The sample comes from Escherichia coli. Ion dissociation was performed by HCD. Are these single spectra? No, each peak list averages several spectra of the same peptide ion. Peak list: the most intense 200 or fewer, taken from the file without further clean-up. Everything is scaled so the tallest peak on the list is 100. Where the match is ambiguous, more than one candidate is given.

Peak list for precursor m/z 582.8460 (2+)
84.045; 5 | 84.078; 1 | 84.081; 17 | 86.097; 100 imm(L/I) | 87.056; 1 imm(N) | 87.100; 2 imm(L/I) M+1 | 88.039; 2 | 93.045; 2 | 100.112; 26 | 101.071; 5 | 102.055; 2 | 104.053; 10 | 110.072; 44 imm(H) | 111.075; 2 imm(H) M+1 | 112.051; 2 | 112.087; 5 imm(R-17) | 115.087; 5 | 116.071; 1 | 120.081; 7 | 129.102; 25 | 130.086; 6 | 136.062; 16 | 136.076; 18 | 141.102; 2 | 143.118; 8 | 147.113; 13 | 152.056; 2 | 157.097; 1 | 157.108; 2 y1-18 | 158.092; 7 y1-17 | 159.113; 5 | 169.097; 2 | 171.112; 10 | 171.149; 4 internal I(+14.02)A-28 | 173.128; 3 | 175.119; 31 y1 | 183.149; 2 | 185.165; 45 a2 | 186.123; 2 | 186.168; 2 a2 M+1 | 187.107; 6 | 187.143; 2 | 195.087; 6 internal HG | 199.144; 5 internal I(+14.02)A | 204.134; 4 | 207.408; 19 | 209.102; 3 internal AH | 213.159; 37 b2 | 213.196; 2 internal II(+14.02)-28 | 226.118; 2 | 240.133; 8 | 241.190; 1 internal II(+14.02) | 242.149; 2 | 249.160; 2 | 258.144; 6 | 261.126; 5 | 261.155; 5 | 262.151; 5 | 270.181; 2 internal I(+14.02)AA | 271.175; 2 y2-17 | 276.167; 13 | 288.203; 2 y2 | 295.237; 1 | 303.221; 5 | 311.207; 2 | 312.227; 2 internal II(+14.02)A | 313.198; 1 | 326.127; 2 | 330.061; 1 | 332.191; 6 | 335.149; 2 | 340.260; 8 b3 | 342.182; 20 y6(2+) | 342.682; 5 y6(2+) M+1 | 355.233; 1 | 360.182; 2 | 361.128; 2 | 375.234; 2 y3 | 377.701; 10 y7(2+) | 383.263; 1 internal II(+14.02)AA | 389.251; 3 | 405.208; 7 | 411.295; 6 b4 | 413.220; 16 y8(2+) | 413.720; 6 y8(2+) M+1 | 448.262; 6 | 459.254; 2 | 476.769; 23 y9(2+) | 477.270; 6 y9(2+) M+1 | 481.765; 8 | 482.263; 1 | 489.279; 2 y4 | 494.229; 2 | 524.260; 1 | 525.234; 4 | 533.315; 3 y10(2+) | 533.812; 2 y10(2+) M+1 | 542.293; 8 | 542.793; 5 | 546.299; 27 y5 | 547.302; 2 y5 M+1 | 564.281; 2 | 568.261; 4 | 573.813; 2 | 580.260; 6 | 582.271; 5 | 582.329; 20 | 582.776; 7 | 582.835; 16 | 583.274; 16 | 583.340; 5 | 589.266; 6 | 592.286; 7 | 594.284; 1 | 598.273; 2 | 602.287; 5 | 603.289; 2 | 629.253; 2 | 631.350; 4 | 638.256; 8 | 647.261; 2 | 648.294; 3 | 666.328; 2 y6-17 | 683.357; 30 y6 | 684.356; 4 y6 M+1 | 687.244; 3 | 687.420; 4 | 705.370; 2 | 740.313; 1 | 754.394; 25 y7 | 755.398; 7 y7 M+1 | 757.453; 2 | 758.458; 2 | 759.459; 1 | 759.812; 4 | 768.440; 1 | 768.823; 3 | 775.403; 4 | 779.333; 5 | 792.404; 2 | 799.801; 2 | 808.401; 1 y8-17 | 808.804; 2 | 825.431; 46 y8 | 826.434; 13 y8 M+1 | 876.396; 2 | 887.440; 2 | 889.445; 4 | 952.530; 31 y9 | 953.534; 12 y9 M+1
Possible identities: {"VII(+14.02)AAHGNSLR": "very high, 99%"}
Elemental formula: C51H89N17O14 | Explained intensity: 54% | Cleavages seen: 10 of 10 | Taxon: Escherichia coli | Order not shown by the fragments: none